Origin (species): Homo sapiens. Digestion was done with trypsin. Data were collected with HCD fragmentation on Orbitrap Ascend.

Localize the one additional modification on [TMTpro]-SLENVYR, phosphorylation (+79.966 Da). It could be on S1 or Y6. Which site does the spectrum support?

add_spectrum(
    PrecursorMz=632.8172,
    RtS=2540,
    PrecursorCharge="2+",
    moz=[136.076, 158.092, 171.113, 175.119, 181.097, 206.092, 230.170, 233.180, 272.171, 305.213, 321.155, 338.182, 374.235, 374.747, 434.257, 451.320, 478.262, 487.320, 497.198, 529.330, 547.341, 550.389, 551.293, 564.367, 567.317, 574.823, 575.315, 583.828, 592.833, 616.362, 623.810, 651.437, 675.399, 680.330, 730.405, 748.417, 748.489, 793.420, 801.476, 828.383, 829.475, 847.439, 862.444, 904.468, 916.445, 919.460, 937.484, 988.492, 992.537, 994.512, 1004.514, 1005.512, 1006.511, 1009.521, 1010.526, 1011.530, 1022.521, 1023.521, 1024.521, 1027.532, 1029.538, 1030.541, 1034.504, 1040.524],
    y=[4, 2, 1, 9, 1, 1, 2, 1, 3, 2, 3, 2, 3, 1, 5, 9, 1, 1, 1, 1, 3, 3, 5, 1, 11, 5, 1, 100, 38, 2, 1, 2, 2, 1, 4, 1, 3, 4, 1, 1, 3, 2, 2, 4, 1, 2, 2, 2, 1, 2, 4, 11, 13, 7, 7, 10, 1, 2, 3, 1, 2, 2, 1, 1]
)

S1 fits y2 at 338.182, y4 at 551.293 and y6 at 793.420; the alternative, Y6, fails to. The peptide is [TMTpro]-S[Phospho]LENVYR; the site is S1.

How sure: 99%
Peak labels:
| m/z | ion |
|---|---|
| 175.119 | y1 |
| 338.182 | y2 |
| 551.293 | y4 |
| 680.330 | y5 |
| 793.420 | y6 |
| 828.383 | b4 |
| 158.092 | y1-NH3 |
| 321.155 | y2-NH3 |
| 487.320 | b2-H3PO4 |
| 616.362 | b3-H3PO4 |
| 730.405 | b4-H3PO4 |
| 829.475 | b5-H3PO4 |
| 992.537 | b6-H3PO4 |
| 583.828 | prec-H3PO4++ |
| 623.810 | prec-H2O++ |
| 136.076 | Imm-Y |
| 305.213 | cleaved tag |